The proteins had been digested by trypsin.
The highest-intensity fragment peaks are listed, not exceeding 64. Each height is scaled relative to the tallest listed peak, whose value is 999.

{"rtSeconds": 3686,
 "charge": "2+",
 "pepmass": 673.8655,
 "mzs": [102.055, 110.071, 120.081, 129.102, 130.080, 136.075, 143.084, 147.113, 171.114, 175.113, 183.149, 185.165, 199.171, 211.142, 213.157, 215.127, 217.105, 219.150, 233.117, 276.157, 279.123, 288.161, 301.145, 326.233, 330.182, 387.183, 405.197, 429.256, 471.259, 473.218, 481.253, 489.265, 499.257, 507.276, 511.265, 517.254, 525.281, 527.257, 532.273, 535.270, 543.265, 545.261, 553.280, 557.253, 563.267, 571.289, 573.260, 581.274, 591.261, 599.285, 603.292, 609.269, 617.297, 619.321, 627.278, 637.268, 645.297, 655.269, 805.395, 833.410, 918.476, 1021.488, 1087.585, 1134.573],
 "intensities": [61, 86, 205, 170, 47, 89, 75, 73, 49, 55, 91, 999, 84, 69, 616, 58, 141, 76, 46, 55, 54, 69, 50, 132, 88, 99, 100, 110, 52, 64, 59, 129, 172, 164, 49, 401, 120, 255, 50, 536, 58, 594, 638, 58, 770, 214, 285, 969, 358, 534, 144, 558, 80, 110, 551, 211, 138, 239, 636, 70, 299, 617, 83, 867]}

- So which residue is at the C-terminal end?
  The residue is lysine (K).

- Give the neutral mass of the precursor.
  Applying (m/z − 1.00728) × 2 yields 1345.716 Da.

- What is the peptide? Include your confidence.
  {"VILCIGETLEEK": "99%"}

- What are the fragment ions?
  102.055 Imm-E; 129.102 y1-H2O; 147.113 y1; 185.165 a2; 213.157 b2; 276.157 y2; 330.182 int(ILC); 387.183 y3-H2O; 405.197 y3; 429.256 b4; 619.321 y5; 805.395 y7; 918.476 y8; 1021.488 y9; 1134.573 y10

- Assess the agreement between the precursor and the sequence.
  The calculated m/z equals 673.8654; accordingly, the error equals +0.1 ppm.